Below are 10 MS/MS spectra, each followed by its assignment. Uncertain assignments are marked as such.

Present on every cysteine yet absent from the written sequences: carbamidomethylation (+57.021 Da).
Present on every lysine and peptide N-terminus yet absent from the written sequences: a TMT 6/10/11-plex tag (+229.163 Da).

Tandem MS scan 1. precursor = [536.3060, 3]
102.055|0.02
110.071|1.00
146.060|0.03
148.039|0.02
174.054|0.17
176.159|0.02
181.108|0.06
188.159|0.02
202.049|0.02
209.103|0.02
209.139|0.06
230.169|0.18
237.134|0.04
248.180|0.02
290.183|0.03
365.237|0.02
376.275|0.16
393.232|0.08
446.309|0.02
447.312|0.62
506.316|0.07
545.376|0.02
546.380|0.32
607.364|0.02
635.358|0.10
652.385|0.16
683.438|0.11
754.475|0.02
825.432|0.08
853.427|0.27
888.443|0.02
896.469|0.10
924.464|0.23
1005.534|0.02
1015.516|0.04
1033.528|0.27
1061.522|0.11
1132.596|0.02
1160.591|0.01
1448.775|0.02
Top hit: YLEW[Dioxidation]AHVAK
Probability correct: 90%
Calculated monoisotopic mass: 1605.8921 Da; Bond coverage: 8 of 8
Labelled peaks: imm H 110.071; y2 447.312; y3 546.380; b4 853.427; a6 1033.528; b5 924.464; whole tag 230.169; y1 376.275; y4 683.438; b6 1061.522; b3 635.358; a5 896.469; a4 825.432; b1 393.232; b2 506.316; int(AH-CO) 181.108; int(HV-CO) 209.139; int(HV) 237.134; int(AH) 209.103; a1 365.237; y5 754.475; a7 1132.596; a3 607.364; imm E 102.055; b7 1160.591

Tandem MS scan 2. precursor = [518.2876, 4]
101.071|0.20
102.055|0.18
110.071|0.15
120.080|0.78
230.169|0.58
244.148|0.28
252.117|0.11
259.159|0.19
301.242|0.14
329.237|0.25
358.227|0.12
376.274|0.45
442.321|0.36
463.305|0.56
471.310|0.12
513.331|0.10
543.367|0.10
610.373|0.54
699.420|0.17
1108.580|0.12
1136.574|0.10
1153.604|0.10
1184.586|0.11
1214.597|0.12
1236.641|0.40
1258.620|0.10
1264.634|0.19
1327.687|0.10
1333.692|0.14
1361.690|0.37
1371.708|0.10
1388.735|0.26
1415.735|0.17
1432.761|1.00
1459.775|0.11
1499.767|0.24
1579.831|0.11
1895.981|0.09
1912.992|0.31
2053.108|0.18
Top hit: unidentified

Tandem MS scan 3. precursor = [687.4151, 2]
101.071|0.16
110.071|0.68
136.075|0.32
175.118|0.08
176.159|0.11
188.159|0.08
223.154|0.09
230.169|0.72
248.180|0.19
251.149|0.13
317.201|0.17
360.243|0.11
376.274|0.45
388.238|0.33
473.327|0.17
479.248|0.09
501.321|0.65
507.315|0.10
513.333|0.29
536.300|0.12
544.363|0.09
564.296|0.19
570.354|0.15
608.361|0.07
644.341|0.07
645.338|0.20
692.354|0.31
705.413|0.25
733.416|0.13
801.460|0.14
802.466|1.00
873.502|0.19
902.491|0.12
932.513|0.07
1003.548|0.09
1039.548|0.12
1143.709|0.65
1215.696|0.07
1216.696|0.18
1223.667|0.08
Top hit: SALAPPTMK
Probability correct: 99%
Calculated monoisotopic mass: 1372.8154 Da; Bond coverage: 8 of 8
Labelled peaks: y5 802.466; whole tag 230.169; b3 501.321; y1 376.274; b2 388.238; y4 705.413; y6 873.502; b1 317.201; a3 473.327; a2 360.243; y2 507.315; y3 608.361

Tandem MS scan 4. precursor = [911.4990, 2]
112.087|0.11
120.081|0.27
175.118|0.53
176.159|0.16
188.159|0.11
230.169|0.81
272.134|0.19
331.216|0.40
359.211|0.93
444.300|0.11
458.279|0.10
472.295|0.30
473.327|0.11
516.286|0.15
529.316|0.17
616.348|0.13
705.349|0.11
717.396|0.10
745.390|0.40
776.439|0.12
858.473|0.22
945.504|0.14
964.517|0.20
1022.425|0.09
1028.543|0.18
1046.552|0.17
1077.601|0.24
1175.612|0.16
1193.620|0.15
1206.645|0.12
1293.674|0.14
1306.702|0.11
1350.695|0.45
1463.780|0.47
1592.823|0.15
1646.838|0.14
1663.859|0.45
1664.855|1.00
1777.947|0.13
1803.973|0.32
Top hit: LDLGFLIDGSGSIER selected as M+1
Probability correct: 65%
Labelled peaks: whole tag 230.169; y1 175.118; imm F 120.081; y10-H2O 1028.543; y10 1046.552; y11-H2O 1175.612; y11 1193.620; y7 705.349; imm R-NH3 112.087; b2 458.279

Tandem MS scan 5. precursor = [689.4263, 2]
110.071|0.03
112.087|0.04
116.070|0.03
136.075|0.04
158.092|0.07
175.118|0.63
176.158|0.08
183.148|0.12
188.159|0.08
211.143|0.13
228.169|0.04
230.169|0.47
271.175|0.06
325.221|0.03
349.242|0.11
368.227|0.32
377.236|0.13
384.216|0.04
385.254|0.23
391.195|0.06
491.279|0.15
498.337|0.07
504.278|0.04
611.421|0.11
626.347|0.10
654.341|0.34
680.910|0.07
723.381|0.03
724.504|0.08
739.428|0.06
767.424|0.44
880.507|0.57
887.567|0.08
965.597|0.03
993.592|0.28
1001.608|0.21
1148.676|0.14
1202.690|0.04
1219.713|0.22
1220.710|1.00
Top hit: FNYILIPLR
Probability correct: 75%
Labelled peaks: y1 175.118; b5 880.507; whole tag 230.169; b4 767.424; b3 654.341; y3-NH3 368.227; b6 993.592; y3 385.254; y8 1001.608; b2 491.279; b1 377.236; int(IP) 211.143; int(IP-CO) 183.148; a1 349.242; y5 611.421; a3 626.347; y7 887.567; y6 724.504; precursor-NH3++ 680.910; y4 498.337; y1-NH3 158.092; int(NYI) 391.195; y2-NH3 271.175; a4 739.428; imm R-NH3 112.087; imm Y 136.075; int(NYIL) 504.278; a6 965.597

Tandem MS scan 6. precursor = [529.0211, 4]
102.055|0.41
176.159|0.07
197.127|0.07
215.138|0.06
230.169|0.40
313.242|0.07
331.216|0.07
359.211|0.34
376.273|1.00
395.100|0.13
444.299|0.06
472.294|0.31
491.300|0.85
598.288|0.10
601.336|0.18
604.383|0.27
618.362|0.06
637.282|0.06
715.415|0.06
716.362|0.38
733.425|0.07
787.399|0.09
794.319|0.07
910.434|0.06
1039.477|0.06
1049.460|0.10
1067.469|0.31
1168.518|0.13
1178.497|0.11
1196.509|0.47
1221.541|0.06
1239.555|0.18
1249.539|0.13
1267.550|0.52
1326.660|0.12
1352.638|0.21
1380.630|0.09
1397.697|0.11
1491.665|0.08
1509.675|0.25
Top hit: ELEDALEEAIELDK plus a calcium ion in place of two protons (+37.947 Da), site not determined
Probability correct: 90%
Labelled peaks: y1 376.273; y2 491.300; b9 1267.550; b8 1196.509; imm E 102.055; whole tag 230.169; b4 716.362; b1 359.211; b7 1067.469; b2 472.294; y3 604.383; b11 1509.675; a10 1352.638; b3 601.336; a9 1239.555; a8 1168.518; b9-H2O 1249.539; y9 1326.660; y10 1397.697; b8-H2O 1178.497; b7-H2O 1049.460; y8-H2O++ 598.288; b5 787.399; b10 1380.630; b11-H2O 1491.665; a1 331.216; y4 733.425; y4-H2O 715.415; a2 444.299; a7 1039.477

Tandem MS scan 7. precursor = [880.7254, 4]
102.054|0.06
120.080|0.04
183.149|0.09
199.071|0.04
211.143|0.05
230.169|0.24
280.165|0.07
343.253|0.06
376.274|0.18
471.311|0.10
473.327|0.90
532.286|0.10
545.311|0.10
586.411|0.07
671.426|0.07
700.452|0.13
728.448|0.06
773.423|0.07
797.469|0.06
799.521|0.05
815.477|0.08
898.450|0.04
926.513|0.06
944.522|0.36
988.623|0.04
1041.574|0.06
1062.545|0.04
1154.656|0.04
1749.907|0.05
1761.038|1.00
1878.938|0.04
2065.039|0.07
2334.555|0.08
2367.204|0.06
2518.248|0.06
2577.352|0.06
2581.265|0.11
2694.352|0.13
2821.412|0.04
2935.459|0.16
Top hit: LQISGSEPISTLSVEGSEPVLGCLVNIPK and a potassium ion in place of a proton (+37.956 Da), position not fixed by the fragments
Probability correct: 90%
Labelled peaks: y2 473.327; b7 944.522; whole tag 230.169; y1 376.274; y4 700.452; b2 471.311; int(PI-CO) 183.149; b6 815.477; y17 2065.039; y3 586.411; b4 671.426; imm E 102.054; b8 1041.574; b7-H2O 926.513; b1 343.253; b6-H2O 797.469; b5 728.448; y5 799.521; y14 1749.907; int(PI) 211.143; y15 1878.938; b9 1154.656

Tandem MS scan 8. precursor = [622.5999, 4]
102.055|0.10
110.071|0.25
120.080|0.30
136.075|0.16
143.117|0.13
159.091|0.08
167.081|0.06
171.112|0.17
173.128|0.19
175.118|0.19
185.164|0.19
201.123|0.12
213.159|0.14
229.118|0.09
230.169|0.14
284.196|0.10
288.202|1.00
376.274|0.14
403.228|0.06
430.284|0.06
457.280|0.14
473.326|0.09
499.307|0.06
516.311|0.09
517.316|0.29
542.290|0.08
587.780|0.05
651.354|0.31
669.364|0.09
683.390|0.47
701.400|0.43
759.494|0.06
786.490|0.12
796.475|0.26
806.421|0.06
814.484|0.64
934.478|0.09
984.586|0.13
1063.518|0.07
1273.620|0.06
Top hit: SLSPSLVAVLVEEGAHH[Oxidation]LDLR
Probability correct: 75%
Labelled peaks: y2 288.202; b6 814.484; b5-H2O 683.390; b5 701.400; y5-H2O 651.354; b3 517.316; b6-H2O 796.475; imm H 110.071; int(LS-CO) 173.128; int(LV-CO) 185.164; y1 175.118; int(VA) 171.112; int(LV) 213.159; whole tag 230.169; b8 984.586; int(VA-CO) 143.117; int(LS) 201.123; a6 786.490; imm E 102.055; int(LVA) 284.196; y4 516.311; y5 669.364; y8 934.478; int(VE) 229.118; y9 1063.518; y3 403.228; b2 430.284; y11-H2O 1273.620; b3-H2O 499.307; y6 806.421; y10-H2O++ 587.780

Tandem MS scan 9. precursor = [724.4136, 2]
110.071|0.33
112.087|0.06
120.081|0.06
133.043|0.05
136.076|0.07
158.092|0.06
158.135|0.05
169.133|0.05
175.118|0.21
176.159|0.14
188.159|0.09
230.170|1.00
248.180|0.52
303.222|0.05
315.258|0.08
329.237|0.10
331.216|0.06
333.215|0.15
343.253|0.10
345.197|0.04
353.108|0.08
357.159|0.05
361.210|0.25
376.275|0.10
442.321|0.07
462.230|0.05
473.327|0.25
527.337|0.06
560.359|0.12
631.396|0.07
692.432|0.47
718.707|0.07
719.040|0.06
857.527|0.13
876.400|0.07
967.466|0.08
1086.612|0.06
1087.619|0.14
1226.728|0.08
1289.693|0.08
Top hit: MPVCVGTPK selected as M+1
Probability correct: 98%
Calculated monoisotopic mass: 1445.8140 Da; Bond coverage: 4 of 8
Labelled peaks: whole tag 230.170; b1 361.210; y2 473.327; a1 333.215; y8 iso1 1087.619; y1 376.275; y4 631.396; y8 1086.612; imm C(cam) 133.043

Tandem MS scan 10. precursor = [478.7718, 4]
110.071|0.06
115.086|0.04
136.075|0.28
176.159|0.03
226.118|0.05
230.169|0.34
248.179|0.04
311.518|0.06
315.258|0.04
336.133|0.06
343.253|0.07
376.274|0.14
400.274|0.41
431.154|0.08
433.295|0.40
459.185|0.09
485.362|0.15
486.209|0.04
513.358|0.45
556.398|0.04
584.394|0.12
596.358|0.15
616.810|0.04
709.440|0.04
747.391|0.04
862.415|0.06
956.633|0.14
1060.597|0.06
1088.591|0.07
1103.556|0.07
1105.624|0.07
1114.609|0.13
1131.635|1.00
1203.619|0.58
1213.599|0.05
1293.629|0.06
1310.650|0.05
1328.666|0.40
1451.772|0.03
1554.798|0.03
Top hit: LGLAPQIQDLYGK with a potassium ion in place of a proton (+37.956 Da); the site is not settled
Probability correct: 90%
Labelled peaks: b9 1203.619; b3 513.358; b2 400.274; y2 433.295; y9 1328.666; whole tag 230.169; imm Y 136.075; y3 596.358; a3 485.362; y1 376.274; b4 584.394; y7 1103.556; b1 343.253; y5 862.415; int(PQ) 226.118; a1 315.258; y4 709.440; a4 556.398

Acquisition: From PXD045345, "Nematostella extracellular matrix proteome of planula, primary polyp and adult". Species sampled: Nematostella vectensis. The peptides result from digestion with trypsin. The instrument used was Q Exactive.